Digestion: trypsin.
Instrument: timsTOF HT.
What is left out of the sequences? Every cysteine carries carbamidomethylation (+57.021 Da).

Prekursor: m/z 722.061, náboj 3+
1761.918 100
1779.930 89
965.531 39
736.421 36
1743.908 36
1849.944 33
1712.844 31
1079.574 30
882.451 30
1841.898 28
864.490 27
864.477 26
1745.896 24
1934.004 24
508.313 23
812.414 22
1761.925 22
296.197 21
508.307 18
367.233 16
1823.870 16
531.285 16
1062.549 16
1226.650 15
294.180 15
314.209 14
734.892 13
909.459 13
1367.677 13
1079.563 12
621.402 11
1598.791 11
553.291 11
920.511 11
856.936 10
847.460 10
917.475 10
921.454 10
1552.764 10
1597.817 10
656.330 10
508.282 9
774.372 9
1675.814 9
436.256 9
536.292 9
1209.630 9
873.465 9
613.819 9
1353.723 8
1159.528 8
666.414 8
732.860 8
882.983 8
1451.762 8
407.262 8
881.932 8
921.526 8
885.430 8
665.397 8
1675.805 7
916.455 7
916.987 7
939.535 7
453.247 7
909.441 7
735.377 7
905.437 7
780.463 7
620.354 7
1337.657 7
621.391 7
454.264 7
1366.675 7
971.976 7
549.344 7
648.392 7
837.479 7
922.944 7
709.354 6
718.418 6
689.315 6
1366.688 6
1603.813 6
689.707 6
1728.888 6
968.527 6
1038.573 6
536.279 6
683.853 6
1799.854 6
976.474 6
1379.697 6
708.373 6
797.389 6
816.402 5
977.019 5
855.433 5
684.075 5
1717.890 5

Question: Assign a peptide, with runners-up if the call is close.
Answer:
- LVTAPLANGTFNTQDLTLFK (0.99)

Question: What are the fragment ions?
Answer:
* 294.180 = y2
* 407.262 = y3
* 508.313 = y4
* 621.402 = y5
* 736.421 = y6
* 864.477 = y7
* 965.531 = y8
* 1079.574 = y9
* 1226.650 = y10
* 613.819 = y10++
* 1779.930 = y16
* 314.209 = b3
* 666.414 = b7
* 780.463 = b8
* 837.479 = b9
* 718.418 = y6-H2O
* 847.460 = y7-NH3
* 1062.549 = y9-NH3
* 531.285 = y9-H2O++
* 1209.630 = y10-NH3
* 1366.688 = y12-H2O
* 1367.677 = y12-NH3
* 683.853 = y12-H2O++
* 1552.764 = y14-NH3
* 1761.918 = y16-H2O
* 916.987 = y17-H2O++
* 917.475 = y17-NH3++
* 1934.004 = y18-H2O
* 296.197 = b3-H2O
* 367.233 = b4-H2O
* 920.511 = b10-H2O
* 453.247 = internal PLANG

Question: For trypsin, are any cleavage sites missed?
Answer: Missed cleavages: none.